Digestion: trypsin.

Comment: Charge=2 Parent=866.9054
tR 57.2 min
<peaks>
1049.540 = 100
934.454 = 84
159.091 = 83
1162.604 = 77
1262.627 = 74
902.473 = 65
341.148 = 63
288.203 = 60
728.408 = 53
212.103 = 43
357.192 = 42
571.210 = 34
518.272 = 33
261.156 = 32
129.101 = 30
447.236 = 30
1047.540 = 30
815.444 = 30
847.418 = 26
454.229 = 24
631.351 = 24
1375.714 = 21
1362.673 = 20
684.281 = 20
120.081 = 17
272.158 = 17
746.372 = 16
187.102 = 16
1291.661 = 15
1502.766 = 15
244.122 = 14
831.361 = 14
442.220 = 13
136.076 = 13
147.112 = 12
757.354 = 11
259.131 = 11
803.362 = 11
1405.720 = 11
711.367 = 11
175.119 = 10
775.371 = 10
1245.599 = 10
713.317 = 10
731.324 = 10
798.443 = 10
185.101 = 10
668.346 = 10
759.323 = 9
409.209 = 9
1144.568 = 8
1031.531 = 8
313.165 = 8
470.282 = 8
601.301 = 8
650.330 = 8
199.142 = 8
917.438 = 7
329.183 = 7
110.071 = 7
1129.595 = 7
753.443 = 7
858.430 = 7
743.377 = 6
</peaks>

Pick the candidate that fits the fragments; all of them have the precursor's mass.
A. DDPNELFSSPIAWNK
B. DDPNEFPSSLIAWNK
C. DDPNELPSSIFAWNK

A
Totals of matched b and y ions: 16 for A, 10 for B and 11 for C.

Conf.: probable
Peak assignments:
y9	1049.54
imm(W)	159.09
y10	1162.60
y8	902.47
int PNE	341.15
y6	728.41
int PN	212.10
b5	571.21
y4	518.27
y2	261.16
y1-H2O	129.10
y3	447.24
y7	815.44
int PNEL	454.23
y5	631.35
b6	684.28
imm(F)	120.08
y11	1291.66
y13	1502.77
b7	831.36
y1	147.11
a7	803.36
y12	1405.72
y9-H2O	1031.53
int PNELF	601.30
y13-NH3²⁺	743.38